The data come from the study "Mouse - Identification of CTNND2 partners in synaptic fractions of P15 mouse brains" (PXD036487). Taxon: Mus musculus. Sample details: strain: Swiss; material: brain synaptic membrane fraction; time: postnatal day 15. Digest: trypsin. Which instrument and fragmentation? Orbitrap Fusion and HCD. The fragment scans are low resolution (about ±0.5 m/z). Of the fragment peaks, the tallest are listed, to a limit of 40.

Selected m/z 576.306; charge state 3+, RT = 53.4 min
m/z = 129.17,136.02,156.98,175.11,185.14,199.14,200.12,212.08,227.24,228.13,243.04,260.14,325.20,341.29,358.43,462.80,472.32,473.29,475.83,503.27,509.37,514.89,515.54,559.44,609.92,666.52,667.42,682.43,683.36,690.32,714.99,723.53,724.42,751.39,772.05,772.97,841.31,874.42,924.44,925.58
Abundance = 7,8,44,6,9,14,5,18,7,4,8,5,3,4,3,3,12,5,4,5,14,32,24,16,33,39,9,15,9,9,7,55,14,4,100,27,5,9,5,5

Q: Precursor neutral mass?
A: The expression (m/z − 1.00728) × 3 evaluates to 1725.896 Da.

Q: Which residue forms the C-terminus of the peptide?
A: R, that is, arginine.

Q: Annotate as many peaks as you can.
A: 175.11 -> y1 +R, 690.32 -> y5, 874.42 -> y7 +PS, 559.44 -> y9++ +SR, 609.92 -> y10++ +T, 666.52 -> y11++ +L, 723.53 -> y12++ +N, 772.05 -> y13++ +P, 514.89 -> y13+++, 185.14 -> b2 +AI, 509.37 -> b5 +PNL, 475.83 -> b9++, 156.98 -> y1-H2O or a2

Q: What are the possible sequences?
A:
1) AIPNLTSRPSPMTWR: secure

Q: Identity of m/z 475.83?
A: m/z 475.83 is labelled b9++, which refers to the first 9 residues (AIPNLTSRP), charge 2+.

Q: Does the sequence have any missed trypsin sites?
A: No missed cleavages.

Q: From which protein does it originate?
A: Neuron navigator 3 (Nav3, Q80TN7), residues 730 to 744.

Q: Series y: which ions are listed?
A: y1, y5, y7, y9, y10, y11, y12 and y13.